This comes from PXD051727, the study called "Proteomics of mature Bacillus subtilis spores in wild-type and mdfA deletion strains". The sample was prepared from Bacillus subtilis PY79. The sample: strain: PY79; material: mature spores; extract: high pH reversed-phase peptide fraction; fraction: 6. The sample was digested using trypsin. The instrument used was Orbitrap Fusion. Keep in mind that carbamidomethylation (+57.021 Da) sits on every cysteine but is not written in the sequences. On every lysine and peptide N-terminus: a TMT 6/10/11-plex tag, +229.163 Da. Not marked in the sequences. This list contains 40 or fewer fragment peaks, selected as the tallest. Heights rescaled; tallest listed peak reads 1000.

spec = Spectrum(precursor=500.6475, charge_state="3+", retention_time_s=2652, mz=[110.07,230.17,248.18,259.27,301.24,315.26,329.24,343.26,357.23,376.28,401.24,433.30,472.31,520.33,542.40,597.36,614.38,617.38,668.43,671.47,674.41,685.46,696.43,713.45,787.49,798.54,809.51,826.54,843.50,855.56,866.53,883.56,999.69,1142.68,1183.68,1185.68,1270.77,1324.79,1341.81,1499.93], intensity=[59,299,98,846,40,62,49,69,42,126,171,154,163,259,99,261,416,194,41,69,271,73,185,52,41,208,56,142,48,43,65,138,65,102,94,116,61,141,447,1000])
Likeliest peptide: IRDVIGPSGK, firm, 99%
Chemical formula: C61[13C]8H120N16[15N]2O18 | Precursor mass error: -2.0 ppm | Organism: Bacillus subtilis | Observed mass: 1498.921 Da | Order not shown by the fragments: R2-D3
Peak assignments: 230.17: whole tag; 315.26: a1; 343.26: b1; 357.23: b4++; 376.28: y1; 433.30: y2; 520.33: y3; 597.36: b3-NH3; 614.38: b3; 617.38: y4; 674.41: y5; 685.46: a4; 696.43: b4-NH3; 713.45: b4; 787.49: y6; 798.54: a5; 809.51: b5-NH3; 826.54: b5; 855.56: a6; 866.53: b6-NH3; 883.56: b6; 1499.93: precursor